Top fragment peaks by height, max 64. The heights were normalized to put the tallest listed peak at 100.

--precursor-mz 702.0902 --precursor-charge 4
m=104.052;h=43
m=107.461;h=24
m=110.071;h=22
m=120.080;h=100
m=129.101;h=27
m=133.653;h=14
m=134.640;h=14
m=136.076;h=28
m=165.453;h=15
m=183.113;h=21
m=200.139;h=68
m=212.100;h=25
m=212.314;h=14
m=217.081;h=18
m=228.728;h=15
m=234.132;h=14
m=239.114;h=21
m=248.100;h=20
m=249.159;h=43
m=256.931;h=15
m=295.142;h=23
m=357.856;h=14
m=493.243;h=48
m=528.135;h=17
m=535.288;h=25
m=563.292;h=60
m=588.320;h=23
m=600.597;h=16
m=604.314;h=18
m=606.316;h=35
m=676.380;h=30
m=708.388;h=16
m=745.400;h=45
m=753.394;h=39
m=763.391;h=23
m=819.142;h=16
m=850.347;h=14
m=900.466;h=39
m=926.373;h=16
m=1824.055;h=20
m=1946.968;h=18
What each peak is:
493.243,y4
753.394,y6 +FI
900.466,y7 +F
239.114,b2 +HT
563.292,b6
676.380,b7 +L
129.101,y1-H2O
200.139,y2-H2O
588.320,y5-H2O
745.400,b8-H2O
295.142,int. FF
104.052,imm M
110.071,imm H
120.080,imm F
Ranking:
  HTGPGILSMANAGPNTNGSQFFIC[Propionamide]TAK	40%

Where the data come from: Organism of origin: Homo sapiens. The protein sample was treated with trypsin for digestion. These are HCD spectra acquired on LTQ Orbitrap Velos.